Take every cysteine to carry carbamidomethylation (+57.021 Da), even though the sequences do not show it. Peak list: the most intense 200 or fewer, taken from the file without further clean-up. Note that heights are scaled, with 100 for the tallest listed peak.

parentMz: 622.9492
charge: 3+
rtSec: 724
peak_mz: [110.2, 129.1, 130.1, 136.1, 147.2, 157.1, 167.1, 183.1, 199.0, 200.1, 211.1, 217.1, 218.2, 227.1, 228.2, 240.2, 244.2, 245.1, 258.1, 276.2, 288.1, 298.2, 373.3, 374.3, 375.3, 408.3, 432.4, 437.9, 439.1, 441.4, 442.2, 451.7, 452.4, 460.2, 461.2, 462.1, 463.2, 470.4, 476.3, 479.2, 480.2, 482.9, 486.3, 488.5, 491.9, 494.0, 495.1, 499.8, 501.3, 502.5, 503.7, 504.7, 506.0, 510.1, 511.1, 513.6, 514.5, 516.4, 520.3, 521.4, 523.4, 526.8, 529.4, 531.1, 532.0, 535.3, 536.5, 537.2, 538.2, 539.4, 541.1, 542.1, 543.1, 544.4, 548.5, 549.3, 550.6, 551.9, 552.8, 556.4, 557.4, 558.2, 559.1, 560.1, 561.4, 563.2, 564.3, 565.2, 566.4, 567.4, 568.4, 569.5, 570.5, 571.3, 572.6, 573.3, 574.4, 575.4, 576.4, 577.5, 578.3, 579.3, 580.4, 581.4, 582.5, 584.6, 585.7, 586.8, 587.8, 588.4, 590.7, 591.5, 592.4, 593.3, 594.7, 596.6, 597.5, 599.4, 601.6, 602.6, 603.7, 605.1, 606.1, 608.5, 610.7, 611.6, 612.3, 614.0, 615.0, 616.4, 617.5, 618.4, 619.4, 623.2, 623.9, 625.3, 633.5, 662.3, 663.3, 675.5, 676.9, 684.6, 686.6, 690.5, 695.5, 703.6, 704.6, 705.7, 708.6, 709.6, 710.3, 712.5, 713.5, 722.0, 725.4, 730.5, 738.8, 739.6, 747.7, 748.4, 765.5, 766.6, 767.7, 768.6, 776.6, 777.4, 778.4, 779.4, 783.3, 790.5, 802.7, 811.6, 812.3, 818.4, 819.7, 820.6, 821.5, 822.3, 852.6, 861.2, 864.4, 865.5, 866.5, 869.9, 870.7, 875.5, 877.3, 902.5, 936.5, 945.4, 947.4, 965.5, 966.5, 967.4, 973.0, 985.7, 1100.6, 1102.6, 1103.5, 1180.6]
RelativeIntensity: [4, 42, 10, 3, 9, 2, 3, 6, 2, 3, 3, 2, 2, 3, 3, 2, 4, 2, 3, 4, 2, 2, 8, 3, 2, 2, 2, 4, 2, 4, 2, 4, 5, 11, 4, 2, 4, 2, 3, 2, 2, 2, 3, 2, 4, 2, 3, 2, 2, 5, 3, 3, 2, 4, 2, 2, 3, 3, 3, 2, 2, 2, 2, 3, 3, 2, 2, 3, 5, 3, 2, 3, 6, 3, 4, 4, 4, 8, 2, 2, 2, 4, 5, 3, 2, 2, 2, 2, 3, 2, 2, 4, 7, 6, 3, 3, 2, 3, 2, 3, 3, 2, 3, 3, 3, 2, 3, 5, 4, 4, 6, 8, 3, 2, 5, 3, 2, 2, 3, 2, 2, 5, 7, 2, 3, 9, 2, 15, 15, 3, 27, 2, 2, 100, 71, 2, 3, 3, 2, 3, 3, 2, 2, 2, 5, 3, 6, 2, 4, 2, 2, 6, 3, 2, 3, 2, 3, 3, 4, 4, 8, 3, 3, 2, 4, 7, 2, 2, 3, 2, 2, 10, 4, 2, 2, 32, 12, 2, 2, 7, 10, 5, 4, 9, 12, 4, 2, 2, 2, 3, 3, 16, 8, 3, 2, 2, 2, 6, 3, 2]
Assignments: 110.2 is imm(H); 129.1 is y(1)-18; 136.1 is imm(Y); 147.2 is y(1); 228.2 is b(2); 276.2 is y(2); 373.3 is y(3); 460.2 is y(4); 461.2 is y(4) iso1; 502.5 is b(9)^2; 551.9 is y(10)^2; 575.4 is y(5); 662.3 is y(6); 695.5 is b(13)-18^2; 704.6 is b(13)^2; 712.5 is y(13)^2; 765.5 is b(7); 766.6 is b(7) iso1; 777.4 is y(7); 778.4 is y(7) iso1; 820.6 is y(15)^2; 864.4 is y(8); 865.5 is y(8) iso1; 869.9 is y(16)^2; 902.5 is b(8); 965.5 is y(9); 966.5 is y(9) iso1; 1102.6 is y(10); 1103.5 is y(10) iso1
Proposed peptide: KVSEASYHTSDSDSPEK
Reliability: 0.99
Molecular formula: C77H119N21O33
Calculated monoisotopic mass: 1865.8279 Da
Precursor error: -1.1 ppm
Explained intensity: 24%
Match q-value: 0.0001
Protein: START domain-containing protein (A0A913YAM3)
Organism: Exaiptasia diaphana
Measured neutral mass: 1865.826 Da
Residues the ladder does not order: S3-E4, A5-Y7

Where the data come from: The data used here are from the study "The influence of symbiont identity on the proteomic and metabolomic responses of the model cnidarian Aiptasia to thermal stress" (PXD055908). Sample origin: Exaiptasia diaphana. The sample: material: host tissue fraction (symbionts removed). Digest: trypsin. Instrument and fragmentation method: Orbitrap Fusion Lumos, HCD. Fragment m/z values are accurate only to about 0.5.